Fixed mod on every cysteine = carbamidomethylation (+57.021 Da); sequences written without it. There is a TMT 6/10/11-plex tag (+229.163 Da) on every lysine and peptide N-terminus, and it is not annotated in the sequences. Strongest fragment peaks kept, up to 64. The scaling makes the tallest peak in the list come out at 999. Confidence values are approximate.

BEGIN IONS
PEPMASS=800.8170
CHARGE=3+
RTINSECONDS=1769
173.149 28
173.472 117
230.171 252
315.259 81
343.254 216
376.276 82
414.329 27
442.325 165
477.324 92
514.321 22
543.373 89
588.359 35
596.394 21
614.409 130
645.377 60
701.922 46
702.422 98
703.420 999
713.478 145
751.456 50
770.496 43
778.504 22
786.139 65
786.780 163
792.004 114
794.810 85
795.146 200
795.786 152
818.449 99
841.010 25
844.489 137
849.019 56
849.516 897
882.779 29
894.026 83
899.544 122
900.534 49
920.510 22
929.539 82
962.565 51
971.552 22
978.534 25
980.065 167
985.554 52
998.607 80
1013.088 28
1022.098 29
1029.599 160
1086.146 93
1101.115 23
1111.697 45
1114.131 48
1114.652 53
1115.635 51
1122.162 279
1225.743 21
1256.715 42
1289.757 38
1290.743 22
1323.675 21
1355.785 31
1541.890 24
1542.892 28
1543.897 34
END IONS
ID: LVTAVGEVINKDPETK, probability 99%
Modifications: only the fixed ones
Formula: C99[13C]12H189N22[15N]3O32
Theoretical neutral mass: 2399.4244 Da
Error: +2.0 ppm
From protein: Alpha-1,4 glucan phosphorylase (PHOA, Q2VA40)
Location: 662-677
Protein's organism: Chlamydomonas reinhardtii
Measured neutral mass: 2399.429 Da
Residues the ladder does not order: P13-E14
Assignments:
| m/z | ion |
|---|---|
| 376.28 | y1 |
| 477.32 | y2 |
| 703.42 | y4 |
| 818.45 | y5 |
| 588.36 | y6 2+ |
| 1289.76 | y7 |
| 645.38 | y7 2+ |
| 701.92 | y8 2+ |
| 751.46 | y9 2+ |
| 844.49 | y11 2+ |
| 894.03 | y12 2+ |
| 929.54 | y13 2+ |
| 980.07 | y14 2+ |
| 1029.60 | y15 2+ |
| 343.25 | b1 |
| 442.33 | b2 |
| 543.37 | b3 |
| 614.41 | b4 |
| 713.48 | b5 |
| 770.50 | b6 |
| 899.54 | b7 |
| 998.61 | b8 |
| 1111.70 | b9 |
| 1225.74 | b10 |
| 792.00 | b11 2+ |
| 849.52 | b12 2+ |
| 962.57 | b14 2+ |
| 1013.09 | b15 2+ |
| 971.55 | y14-NH3 2+ |
| 596.39 | b4-H2O |
| 841.01 | b12-NH3 2+ |
| 315.26 | a1 |
| 414.33 | a2 |
| 794.81 | parent-H2O 3+ |
| 795.15 | parent-NH3 3+ |
| 230.17 | intact tag |

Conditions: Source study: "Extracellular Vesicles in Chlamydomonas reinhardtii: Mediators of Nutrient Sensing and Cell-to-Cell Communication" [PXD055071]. The sample was obtained from Chlamydomonas reinhardtii. The protease here was trypsin. Mass spectrometer: Orbitrap Fusion. Fragmentation method: HCD.